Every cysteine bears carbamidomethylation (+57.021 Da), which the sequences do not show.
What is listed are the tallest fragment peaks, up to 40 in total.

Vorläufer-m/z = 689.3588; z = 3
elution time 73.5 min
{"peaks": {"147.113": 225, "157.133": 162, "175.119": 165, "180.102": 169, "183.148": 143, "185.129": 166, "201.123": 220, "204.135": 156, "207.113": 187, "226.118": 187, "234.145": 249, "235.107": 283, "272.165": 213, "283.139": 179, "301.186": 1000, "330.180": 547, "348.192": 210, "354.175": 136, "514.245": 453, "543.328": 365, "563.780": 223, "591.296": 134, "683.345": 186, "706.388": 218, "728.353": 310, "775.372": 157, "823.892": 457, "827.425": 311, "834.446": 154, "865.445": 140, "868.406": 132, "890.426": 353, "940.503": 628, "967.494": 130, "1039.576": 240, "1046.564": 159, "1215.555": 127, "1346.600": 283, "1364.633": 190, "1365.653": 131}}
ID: N[Deamidated]GAKEELFHVLVHLDESK, probability 0.80
Ion assignments: y1 = 147.113; y2 = 234.145; y5 = 591.296; y6 = 728.353; y7 = 827.425; y8 = 940.503; y9 = 1039.576; b8 = 890.426; b9^2 = 514.245; b10^2 = 563.780; y17-NH3^2 = 967.494; b4-H2O = 354.175

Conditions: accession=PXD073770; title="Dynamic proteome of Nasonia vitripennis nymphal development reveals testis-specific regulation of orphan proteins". The sample material stems from Nasonia vitripennis. Proteolytic enzyme: trypsin. Mass spectrometer used: Q Exactive HF.